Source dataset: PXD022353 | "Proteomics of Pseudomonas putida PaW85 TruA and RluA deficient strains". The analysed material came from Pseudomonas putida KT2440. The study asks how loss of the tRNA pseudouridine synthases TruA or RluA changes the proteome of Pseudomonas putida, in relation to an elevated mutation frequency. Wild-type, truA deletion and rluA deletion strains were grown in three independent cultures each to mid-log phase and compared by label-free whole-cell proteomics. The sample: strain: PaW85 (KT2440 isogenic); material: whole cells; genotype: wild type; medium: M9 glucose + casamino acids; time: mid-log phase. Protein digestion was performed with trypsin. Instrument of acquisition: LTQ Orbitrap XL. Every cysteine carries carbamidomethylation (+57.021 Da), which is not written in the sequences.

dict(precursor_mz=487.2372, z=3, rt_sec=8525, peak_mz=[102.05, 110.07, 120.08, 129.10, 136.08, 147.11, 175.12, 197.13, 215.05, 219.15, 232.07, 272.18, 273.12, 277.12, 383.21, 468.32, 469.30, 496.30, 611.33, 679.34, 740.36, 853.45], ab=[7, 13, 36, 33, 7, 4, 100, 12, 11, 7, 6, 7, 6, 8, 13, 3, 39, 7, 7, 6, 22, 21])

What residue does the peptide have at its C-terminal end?
R, that is, arginine.

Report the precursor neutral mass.
Neutral mass: 1458.690 Da; formula: (m/z − 1.00728) × 3.

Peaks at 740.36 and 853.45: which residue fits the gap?
The gap is 113.09, which matches leucine or isoleucine (L/I), residue mass 113.08.

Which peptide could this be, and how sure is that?
- ACEFVIEDIAHR	near certain

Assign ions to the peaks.
imm. E at 102.05, imm. H at 110.07, imm. F at 120.08, y1 at 175.12, b2 at 232.07, EF internal at 277.12, y3 at 383.21, y4 at 496.30, y5 at 611.33, y6 at 740.36, y7 at 853.45

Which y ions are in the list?
y1, y3, y4, y5, y6 and y7.

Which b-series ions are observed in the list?
b2.